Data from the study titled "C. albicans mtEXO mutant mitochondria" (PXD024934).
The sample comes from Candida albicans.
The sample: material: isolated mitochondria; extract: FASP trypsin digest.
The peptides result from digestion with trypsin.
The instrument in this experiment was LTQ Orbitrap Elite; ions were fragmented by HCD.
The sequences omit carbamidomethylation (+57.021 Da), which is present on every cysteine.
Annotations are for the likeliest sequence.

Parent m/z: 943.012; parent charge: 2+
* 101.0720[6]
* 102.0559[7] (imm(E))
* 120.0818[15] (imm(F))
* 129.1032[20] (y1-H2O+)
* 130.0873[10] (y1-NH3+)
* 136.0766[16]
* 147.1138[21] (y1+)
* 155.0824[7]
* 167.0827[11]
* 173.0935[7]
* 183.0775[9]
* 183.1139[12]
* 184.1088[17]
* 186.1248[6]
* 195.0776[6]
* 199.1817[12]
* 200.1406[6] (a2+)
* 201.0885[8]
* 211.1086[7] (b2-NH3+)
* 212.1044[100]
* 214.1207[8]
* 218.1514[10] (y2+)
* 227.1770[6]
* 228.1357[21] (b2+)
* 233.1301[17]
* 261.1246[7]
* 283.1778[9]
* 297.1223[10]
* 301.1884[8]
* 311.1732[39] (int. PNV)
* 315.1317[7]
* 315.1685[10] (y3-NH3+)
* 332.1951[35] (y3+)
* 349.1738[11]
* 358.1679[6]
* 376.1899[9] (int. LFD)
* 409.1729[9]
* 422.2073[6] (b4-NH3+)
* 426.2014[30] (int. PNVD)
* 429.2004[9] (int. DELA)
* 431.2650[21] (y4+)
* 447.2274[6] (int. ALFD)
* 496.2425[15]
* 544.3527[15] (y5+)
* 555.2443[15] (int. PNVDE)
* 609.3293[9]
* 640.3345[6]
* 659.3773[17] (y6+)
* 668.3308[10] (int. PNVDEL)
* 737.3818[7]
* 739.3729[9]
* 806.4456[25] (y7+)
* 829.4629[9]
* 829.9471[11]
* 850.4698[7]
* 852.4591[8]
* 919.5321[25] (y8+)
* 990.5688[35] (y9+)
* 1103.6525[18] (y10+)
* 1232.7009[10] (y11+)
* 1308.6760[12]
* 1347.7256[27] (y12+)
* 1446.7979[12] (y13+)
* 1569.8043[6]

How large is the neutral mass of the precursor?
Take the m/z, subtract 1.00728, multiply what remains by 2, and you get 1884.009 Da.

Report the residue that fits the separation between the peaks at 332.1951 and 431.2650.
Peak-to-peak difference 99.0699; matches valine (V), residue mass 99.0684.

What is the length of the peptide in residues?
Its length is 17 residues.

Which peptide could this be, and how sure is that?
LNPNVDELALFDIVNAK, probability 99%
Likely interfering peptide: EANPYSEELLQIFSDK, 2+, precursor 941.96. Ions: 201.0885 (b2+), 315.1317 (b3+), 349.1738 (y3+), 496.2425 (y4+), 609.3293 (y5+), 850.4698 (y7+), 1308.6760 (y11+)